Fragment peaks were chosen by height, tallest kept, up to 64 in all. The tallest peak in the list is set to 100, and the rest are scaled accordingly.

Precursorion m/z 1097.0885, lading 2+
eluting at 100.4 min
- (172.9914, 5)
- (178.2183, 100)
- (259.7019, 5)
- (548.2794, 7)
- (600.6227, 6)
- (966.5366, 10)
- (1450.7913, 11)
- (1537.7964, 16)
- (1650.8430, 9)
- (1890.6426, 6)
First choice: NFPALLSTGEFLK(+114.04)LPFER
Est. probability: 0.60
Interpreted peaks: {"548.2794": "y4", "966.5366": "y16^2", "1450.7913": "y11", "1537.7964": "y12"}

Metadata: The sample derives from Homo sapiens. The enzyme used for digestion was trypsin. Data were collected with HCD fragmentation on Orbitrap Fusion Lumos.